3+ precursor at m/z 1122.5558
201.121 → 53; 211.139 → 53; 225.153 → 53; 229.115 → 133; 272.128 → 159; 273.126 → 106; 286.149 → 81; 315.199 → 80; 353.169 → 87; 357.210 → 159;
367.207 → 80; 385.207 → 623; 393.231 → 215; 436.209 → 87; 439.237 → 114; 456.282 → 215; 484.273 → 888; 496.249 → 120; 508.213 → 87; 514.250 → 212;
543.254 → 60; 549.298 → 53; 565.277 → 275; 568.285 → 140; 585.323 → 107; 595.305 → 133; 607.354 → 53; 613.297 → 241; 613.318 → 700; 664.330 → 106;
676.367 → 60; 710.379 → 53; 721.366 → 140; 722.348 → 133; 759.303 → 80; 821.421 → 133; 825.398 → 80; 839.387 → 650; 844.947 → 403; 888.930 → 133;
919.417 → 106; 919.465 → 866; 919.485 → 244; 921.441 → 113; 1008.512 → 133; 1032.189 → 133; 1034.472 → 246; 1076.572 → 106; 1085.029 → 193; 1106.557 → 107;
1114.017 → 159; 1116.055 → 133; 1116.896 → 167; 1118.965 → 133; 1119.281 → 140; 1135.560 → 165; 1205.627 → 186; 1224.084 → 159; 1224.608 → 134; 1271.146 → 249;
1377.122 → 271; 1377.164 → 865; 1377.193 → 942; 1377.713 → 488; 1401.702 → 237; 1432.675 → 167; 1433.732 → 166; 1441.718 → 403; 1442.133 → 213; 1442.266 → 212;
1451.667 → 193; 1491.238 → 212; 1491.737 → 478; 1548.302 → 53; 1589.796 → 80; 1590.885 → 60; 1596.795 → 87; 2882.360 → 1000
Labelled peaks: {"b3": 272.128, "a4": 357.210, "b4": 385.207, "y3": 393.231, "a5": 456.282, "b5": 484.273, "y5": 565.277, "a6": 585.323, "b6-H2O": 595.305, "b6": 613.318, "y6": 664.330, "b7": 710.379, "y7": 721.366, "b8": 825.398, "y16^2": 839.387, "b17^2": 844.947, "y17^2": 888.930, "y9": 919.465, "b20^2": 1008.512, "y10": 1034.472, "y21^2": 1085.029, "b22^2": 1116.055, "parent-NH3^3": 1116.896, "y11": 1135.560, "b24^2": 1224.084, "y25^2": 1271.146, "y27^2": 1377.164, "y28-H2O^2": 1432.675, "b14": 1433.732, "y28^2": 1441.718, "y14": 1451.667, "y29^2": 1491.238, "y29^2 iso1": 1491.737, "b16": 1589.796, "y31-NH3^2": 1596.795, "y28": 2882.360}
Potential peptides:
1. GVDLVEPDGTTIHVGVVPETSQTDPTGVGDAFR [0.99]
Mass error: +1.0 ppm | Cleavages seen: 19 of 32 | Observed mass: 3364.646 Da | Order taken from the database: G1-D3, G9-I12, H13-V14, G15-V16, P18-E19, S21-Q22, P25-T26, G29-D30, A31-R33

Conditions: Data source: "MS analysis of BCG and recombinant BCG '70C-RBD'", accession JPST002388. Recorded for this sample: organism: Mycobacterium bovis BCG; medium: Sauton medium; extract: SDS-PAGE gel band, in-gel trypsin digest. Proteolytic enzyme: trypsin. Analysis was carried out on TripleTOF 5600.